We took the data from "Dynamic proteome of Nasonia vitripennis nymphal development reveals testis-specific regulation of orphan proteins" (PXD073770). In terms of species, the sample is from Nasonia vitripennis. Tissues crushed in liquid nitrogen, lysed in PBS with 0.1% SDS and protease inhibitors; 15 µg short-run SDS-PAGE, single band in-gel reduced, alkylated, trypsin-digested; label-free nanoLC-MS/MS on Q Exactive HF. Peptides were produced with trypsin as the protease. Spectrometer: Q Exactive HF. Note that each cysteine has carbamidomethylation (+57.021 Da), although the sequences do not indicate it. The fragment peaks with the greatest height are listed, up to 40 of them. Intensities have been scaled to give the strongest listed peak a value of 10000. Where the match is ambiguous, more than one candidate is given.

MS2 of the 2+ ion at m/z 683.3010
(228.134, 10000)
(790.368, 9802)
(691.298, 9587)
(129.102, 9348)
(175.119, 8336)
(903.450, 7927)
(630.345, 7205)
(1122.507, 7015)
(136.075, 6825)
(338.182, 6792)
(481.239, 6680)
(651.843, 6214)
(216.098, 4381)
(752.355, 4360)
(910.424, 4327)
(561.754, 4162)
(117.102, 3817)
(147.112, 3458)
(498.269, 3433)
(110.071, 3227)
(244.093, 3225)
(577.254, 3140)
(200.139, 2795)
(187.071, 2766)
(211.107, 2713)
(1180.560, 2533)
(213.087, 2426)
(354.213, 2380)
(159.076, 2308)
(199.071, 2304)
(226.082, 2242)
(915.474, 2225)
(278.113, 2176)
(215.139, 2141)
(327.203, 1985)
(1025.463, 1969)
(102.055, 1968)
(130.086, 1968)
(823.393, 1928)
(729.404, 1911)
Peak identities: 175.12 (y1 +R), 338.18 (y2 +Y), 752.36 (y6), 823.39 (y7 +A), 910.42 (y8 +S), 1122.51 (y10 +PD), 561.75 (y10++), 244.09 (b2 +NE), 226.08 (b2-H2O), 216.10 (a2), 102.06 (Imm-E), 136.08 (Imm-Y)
First choice: NEPDSAGEIDYR
Confidence in the match: 99%
Alternative assignments: none
PTMs: none | Elemental formula: C56H84N16O24 | Monoisotopic mass: 1364.5844 Da | Mass error: +2.2 ppm | Bonds covered: 6 of 11 | Organism: Nasonia vitripennis | Neutral mass: 1364.587 Da | Order taken from the database: N1-E2, P3-D4, G7-D10
Likely co-fragmented peptide: GEGGYLVNSEGER (2+), giving 187.07 (b2), 577.25 (y5), 691.30 (y6), 790.37 (b8), 903.45 (y8), 1180.56 (y11)